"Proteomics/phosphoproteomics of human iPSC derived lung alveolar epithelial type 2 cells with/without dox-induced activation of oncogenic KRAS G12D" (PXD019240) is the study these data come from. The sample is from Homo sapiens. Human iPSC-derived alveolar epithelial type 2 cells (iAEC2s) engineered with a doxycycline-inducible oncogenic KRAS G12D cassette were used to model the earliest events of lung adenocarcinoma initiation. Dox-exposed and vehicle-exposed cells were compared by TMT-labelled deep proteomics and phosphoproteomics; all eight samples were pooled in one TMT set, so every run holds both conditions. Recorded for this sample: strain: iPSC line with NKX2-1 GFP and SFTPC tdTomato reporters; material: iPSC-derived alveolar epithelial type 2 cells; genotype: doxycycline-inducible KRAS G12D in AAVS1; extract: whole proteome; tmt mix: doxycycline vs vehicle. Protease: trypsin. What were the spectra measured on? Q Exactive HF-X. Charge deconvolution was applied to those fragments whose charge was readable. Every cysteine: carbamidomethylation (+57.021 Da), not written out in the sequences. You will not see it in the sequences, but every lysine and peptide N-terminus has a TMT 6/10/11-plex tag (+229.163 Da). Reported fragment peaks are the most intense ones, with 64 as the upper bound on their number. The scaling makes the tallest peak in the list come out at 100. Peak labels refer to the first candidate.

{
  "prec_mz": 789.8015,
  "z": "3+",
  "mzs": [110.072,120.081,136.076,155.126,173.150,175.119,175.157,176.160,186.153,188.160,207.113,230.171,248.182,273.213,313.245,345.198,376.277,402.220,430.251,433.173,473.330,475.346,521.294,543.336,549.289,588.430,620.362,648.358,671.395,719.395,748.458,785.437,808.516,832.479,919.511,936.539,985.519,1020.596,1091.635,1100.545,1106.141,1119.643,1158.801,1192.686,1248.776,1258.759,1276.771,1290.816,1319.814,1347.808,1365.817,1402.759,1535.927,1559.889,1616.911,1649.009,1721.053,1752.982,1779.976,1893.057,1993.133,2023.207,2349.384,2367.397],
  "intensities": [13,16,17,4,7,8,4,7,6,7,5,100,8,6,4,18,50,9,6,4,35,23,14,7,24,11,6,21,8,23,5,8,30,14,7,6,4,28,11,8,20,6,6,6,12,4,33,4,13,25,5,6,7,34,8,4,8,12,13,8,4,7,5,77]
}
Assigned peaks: y1 +K at 376.277; y2 +V at 475.346; y3 +I at 588.430; y5 +GY at 808.516; y7 +PD at 1020.596; y8 +A at 1091.635; y10 +SK at 1535.927; y11 +L at 1649.009; y15 at 2023.207; b1 +D at 345.198; b2 +G at 402.220; b3 +F at 549.289; b4 +V at 648.358; b5 +A at 719.395; b6 +L at 832.479; b7 +S at 919.511; b8 +K at 1276.771; b9 +A at 1347.808; b11 +PD at 1559.889; b12 +G at 1616.911; b13 +Y at 1779.976; b14 +I at 1893.057; b8-H2O at 1258.759; a3 at 521.294; a4 at 620.362; a8 at 1248.776; a9 at 1319.814; parent at 2367.397; internal-PDGY at 433.173; F immonium at 120.081; Y immonium at 136.076; whole tag at 230.171
Call: DGFVALSKAPDGYIVK (0.99)
Theoretical neutral mass: 2366.3818 Da
Error: +0.4 ppm
Share of listed intensity explained: 73%
Bond coverage: 14 of 15
Protein's organism: Homo sapiens